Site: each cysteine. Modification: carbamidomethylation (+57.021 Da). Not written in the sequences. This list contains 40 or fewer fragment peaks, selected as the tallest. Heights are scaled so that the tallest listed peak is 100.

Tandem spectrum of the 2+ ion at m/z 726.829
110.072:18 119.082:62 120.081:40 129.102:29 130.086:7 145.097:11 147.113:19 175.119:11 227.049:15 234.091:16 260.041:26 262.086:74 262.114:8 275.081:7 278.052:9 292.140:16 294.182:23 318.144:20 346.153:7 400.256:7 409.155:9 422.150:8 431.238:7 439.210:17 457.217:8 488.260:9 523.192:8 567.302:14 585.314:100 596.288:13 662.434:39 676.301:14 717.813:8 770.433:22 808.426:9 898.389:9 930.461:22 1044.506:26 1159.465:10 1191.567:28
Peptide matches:
  TCFNCGKPGHFK: near certain
Taxon: Mus musculus | Neutral mass: 1451.643 Da | Order not fixed by the main ion series: G6-K7
Annotated peaks:
110.072 18 imm. H
119.082 62 n/a
120.081 40 imm. F
129.102 29 y1-H2O
130.086 7 y1-NH3
145.097 11 n/a
147.113 19 y1
175.119 11 n/a
227.049 15 n/a
234.091 16 a2
260.041 26 n/a
262.086 74 b2
262.114 8 n/a
275.081 7 int. NC
278.052 9 n/a
292.140 16 int. PGH
294.182 23 y2
318.144 20 n/a
346.153 7 int. CGK
400.256 7 n/a
409.155 9 b3
422.150 8 int. CFN
431.238 7 y3
439.210 17 int. PGHF
457.217 8 y8-NH3 2+
488.260 9 y4
523.192 8 b4
567.302 14 n/a
585.314 100 y5
596.288 13 y10 2+
662.434 39 n/a
676.301 14 y11 2+
717.813 8 parent-H2O 2+
770.433 22 y7
808.426 9 n/a
898.389 9 n/a
930.461 22 y8
1044.506 26 y9
1159.465 10 b10
1191.567 28 y10

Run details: The analysed material came from Mus musculus. The sample: strain: B16F10; material: cells; genotype: stable expression of TurboID-MFN2; extract: streptavidin pull-down of biotinylated proteins. Protease: trypsin. For these measurements the instrument was Q Exactive and fragmentation was done by HCD.